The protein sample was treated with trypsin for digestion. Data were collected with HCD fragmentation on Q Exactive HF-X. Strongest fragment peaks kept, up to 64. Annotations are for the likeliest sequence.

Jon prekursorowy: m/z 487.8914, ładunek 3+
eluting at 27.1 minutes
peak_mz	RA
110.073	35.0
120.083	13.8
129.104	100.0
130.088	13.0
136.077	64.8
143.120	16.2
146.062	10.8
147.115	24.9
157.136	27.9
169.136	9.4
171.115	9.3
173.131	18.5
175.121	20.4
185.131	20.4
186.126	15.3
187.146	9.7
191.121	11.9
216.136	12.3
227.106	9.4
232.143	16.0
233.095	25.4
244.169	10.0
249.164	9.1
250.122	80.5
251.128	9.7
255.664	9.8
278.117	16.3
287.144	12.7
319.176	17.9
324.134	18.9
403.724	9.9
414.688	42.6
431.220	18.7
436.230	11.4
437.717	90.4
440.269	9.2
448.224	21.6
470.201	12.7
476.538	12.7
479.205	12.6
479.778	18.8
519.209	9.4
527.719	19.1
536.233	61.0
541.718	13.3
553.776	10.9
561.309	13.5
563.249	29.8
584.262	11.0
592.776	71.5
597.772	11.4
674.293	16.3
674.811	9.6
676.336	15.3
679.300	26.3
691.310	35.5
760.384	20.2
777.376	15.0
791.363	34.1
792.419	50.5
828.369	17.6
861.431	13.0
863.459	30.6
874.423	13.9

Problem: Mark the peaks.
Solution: y1 (175.121), y2 (232.143), y3 (319.176), y4 (448.224), y5 (563.249), y6 (691.310), y7 (828.369), y7 2+ (414.688), y9 2+ (536.233), y10 2+ (592.776), b2 (278.117), y8-H2O 2+ (470.201), y9-NH3 2+ (527.719), y10-NH3 2+ (584.262), a2 (250.122), immonium H (110.073), immonium Y (136.077)

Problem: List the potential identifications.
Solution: NYLNEHQDESGR (secure, 99%)